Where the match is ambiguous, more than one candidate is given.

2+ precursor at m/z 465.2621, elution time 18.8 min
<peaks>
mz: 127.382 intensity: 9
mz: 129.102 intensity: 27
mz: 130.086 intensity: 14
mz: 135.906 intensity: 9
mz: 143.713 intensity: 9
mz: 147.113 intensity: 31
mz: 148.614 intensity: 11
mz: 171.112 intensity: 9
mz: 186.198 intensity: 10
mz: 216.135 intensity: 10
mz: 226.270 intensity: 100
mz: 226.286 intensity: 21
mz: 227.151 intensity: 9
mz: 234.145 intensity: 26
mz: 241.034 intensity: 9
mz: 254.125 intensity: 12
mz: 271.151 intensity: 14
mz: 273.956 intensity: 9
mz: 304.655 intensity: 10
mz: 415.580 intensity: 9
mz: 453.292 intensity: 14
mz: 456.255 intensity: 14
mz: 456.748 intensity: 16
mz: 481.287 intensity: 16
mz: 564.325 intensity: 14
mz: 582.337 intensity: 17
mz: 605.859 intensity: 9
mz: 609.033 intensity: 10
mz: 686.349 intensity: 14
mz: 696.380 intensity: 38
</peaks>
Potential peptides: {"RNPITNSK": 0.99}
Modifications: none; Calculated mass: 928.5090 Da
Matched peaks:
129.10 → y1-H2O+
130.09 → y1-NH3+
147.11 → y1+
216.14 → y2-H2O+
234.15 → y2+
254.13 → b2-NH3+
271.15 → b2+
453.29 → a4+
456.26 → p-H2O++
456.75 → p-NH3++
481.29 → b4+
564.33 → b5-H2O+
582.34 → b5+
696.38 → b6+

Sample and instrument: The study's record names Synechocystis sp. PCC 6803 and Chlamydomonas reinhardtii. Sample conditions: extract: co-immunoprecipitation eluate, in-gel trypsin digest. Protease for the digest: trypsin. MS2 fragmentation method: HCD.